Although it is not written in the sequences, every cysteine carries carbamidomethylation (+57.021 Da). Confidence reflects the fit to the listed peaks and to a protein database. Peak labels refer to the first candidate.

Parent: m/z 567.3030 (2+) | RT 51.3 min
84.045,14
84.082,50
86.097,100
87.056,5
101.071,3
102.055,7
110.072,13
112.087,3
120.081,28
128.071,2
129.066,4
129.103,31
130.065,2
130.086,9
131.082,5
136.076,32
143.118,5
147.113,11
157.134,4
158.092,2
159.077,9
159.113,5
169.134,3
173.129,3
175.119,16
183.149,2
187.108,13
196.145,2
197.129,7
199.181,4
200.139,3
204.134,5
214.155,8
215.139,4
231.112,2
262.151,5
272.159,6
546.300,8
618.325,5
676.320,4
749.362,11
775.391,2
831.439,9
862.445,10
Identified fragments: 175.119 is y1 +R, 262.151 is y2 +S, 618.325 is y5 +NLE, 749.362 is y6 +M, 862.445 is y7 +L, 159.077 is b2 +SA, 272.159 is b3 +I, 158.092 is y1-NH3, 131.082 is a2, 84.045 is E-H2O immonium, 86.097 is L/I immonium, 87.056 is N immonium, 102.055 is E immonium, 112.087 is R-NH3 immonium
Peptide call: SAILMNLESR - 99%
Modifications: none
Elemental formula: C47H84N14O16S
Bond coverage: 6 of 9
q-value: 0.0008
Measured neutral mass: 1132.591 Da

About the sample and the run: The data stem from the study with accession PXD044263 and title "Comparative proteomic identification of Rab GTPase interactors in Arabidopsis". Source species: Arabidopsis thaliana. Conditions of this sample: strain: Col-0; material: roots; treatment: naphthyl acetic acid; dose: 5 µM; time: 3 days after treatment (17 days growth); medium: 0.3x Murashige and Skoog, 1% sucrose, liquid; extract: anti-GFP co-immunoprecipitation of crosslinked microsomes. Proteolytic enzyme: trypsin. The mass spectrometer was Q Exactive.